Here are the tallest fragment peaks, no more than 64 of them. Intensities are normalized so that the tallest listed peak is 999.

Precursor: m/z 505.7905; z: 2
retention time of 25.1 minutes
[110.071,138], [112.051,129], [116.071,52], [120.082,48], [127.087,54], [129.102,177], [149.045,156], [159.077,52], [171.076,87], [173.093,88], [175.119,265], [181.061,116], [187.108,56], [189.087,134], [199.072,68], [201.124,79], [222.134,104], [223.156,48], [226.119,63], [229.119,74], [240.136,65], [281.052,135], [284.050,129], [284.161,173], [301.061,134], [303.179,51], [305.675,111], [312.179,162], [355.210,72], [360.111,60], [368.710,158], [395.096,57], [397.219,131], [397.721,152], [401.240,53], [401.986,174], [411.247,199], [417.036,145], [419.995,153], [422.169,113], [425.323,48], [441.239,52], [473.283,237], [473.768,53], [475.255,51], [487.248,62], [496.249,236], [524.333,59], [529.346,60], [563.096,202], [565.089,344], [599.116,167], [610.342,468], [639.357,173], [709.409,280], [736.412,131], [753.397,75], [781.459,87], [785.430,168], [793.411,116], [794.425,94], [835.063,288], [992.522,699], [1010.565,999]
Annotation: 110.071 (immonium H), 171.076 (b2-H2O), 175.119 (y1), 189.087 (b2), 284.161 (b3-H2O), 303.179 (y2), 305.675 (y5++), 355.210 (y6++), 401.240 (b4), 473.283 (y4), 610.342 (y5), 709.409 (y6)
Peptide call: STIVHAVQR
Confidence: near certain, 99%
Runners-up: none close
Molecular formula: C43H75N15O13; Theoretical neutral mass: 1009.5669 Da; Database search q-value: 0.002; Neutral mass: 1009.566 Da; Order taken from the database: S1-T2, A6-V7

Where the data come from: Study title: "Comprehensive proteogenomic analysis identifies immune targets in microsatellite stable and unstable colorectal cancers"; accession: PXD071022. Species of origin: Homo sapiens. Sample conditions: material: primary tumor tissue (colon); clinical group: colorectal adenocarcinoma; extract: HLA class I peptides (W6/32 immunoprecipitation). Enzyme field: none; sample not digested. Instrument used: Orbitrap Ascend.